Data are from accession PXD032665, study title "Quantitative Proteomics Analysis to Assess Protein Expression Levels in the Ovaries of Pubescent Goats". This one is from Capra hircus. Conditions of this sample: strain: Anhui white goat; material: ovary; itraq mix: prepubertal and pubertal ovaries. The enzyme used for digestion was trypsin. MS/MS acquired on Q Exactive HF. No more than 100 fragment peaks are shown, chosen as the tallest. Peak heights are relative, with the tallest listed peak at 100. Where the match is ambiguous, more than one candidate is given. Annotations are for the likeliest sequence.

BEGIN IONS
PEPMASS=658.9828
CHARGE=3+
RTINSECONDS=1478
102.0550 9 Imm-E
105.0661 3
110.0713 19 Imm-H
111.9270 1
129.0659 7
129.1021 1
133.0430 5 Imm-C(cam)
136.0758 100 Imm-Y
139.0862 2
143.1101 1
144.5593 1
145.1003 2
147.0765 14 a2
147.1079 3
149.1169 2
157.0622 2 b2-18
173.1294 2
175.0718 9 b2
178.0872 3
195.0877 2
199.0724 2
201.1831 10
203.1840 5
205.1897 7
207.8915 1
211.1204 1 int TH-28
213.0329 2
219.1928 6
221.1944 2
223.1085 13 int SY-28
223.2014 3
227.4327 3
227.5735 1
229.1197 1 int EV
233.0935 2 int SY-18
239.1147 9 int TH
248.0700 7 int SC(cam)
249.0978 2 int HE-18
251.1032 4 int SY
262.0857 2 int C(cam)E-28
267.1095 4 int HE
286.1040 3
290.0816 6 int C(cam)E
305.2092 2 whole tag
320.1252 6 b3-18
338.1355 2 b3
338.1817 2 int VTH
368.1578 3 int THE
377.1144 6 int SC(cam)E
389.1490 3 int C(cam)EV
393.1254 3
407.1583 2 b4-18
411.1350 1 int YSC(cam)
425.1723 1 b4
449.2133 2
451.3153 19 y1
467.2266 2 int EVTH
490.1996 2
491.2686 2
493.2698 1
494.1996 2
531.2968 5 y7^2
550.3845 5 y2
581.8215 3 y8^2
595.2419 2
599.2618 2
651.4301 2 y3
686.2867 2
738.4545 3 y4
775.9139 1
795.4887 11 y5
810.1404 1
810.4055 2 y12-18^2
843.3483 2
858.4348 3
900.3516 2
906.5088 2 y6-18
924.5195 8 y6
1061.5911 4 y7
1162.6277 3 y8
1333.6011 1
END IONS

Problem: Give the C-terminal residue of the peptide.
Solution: K, that is, lysine.

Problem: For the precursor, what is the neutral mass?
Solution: 1973.927 Da, found by subtracting 1.00728 from the m/z and multiplying the difference by 3.

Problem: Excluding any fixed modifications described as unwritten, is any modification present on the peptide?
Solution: Yes, it bears carbamidomethylation on C5 and an iTRAQ 8-plex tag on K15.

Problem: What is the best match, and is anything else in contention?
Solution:
* SSYSC(cam)EVTHEGSTVK(itraq8) (prob. 99%)